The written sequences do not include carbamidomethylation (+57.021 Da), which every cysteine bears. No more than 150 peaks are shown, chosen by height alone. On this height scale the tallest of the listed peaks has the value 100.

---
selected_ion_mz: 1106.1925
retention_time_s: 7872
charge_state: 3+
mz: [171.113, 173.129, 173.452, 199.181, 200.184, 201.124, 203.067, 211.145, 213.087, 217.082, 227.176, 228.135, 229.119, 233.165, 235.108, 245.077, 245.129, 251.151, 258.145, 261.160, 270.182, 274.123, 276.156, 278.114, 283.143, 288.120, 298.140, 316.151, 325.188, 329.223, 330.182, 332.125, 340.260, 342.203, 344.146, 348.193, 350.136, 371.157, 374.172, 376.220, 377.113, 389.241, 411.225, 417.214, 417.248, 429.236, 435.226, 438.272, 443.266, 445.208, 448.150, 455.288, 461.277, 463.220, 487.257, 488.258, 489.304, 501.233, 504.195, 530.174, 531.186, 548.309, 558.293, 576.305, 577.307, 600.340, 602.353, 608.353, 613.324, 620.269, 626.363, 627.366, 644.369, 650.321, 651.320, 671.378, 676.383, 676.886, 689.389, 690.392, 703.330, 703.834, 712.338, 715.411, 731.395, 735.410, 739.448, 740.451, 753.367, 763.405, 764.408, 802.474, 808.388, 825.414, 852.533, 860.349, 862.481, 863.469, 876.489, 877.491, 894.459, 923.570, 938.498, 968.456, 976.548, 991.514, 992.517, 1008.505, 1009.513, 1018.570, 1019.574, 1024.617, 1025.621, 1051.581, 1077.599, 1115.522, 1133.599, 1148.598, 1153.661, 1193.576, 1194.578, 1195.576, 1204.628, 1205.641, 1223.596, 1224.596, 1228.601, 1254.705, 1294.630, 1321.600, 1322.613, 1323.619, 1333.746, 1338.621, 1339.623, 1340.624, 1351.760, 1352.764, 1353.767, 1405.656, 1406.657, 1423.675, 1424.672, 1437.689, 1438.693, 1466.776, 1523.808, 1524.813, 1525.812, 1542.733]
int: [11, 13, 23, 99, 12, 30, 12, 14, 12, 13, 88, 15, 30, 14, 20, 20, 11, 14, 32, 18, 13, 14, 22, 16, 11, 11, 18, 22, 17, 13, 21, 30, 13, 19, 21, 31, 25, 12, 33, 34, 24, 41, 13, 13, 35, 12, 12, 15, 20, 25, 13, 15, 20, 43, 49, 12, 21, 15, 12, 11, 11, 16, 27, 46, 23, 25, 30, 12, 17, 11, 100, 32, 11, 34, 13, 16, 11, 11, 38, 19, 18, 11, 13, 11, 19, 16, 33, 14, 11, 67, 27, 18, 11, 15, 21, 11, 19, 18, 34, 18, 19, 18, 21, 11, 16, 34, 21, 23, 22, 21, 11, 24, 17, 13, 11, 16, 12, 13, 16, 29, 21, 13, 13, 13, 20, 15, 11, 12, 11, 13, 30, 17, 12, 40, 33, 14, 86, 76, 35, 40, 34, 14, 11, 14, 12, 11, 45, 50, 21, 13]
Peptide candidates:
1. IPFELYIDSDETVEDLVDSQNYENVLEK | 0.99
Modifications: none
Theoretical neutral mass: 3315.5558 Da
Backbone bonds with an ion: 18 of 27
Protein match: LytR/CpsA/Psr regulator C-terminal domain-containing protein (HMPREF0397_1146, D5RD61)
Species: Fusobacterium nucleatum
Order taken from the database: I1-P2, F3-E4, S9-D10, V13-L16, S19-Q20, N24-V25, E27-K28
Fragment ions: 211.145 [b2]; 258.145 [y2-H2O]; 276.156 [y2]; 298.140 [IDS-H2O internal]; 316.151 [IDS internal]; 342.203 [VLE internal]; 344.146 [VED internal]; 374.172 [PFE internal]; 389.241 [y3]; 487.257 [b4]; 488.258 [b4 iso1]; 600.340 [b5]; 602.353 [y5]; 650.321 [PFELY internal]; 651.320 [PFELY internal iso1]; 731.395 [y6]; 735.410 [a6]; 763.405 [b6]; 764.408 [b6 iso1]; 876.489 [b7]; 877.491 [b7 iso1]; 894.459 [y7]; 991.514 [b8]; 992.517 [b8 iso1]; 1008.505 [y8]; 1009.513 [y8 iso1]; 1193.576 [b10]; 1194.578 [b10 iso1]; 1195.576 [b10 iso2]; 1223.596 [y10]; 1224.596 [y10 iso1]; 1294.630 [a11]; 1321.600 [y11-NH3]; 1322.613 [b11]; 1323.619 [b11 iso1]; 1338.621 [y11]; 1339.623 [y11 iso1]; 1340.624 [y11 iso2]; 1405.656 [b12-H2O]; 1406.657 [b12-H2O iso1]; 1423.675 [b12]; 1424.672 [b12 iso1]; 1437.689 [y12]; 1438.693 [y12 iso1]

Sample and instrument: Origin (species): Fusobacterium nucleatum subsp. nucleatum ATCC 23726. Protein cleavage by trypsin. Peptides were fragmented with HCD and the spectra were recorded on Orbitrap Fusion.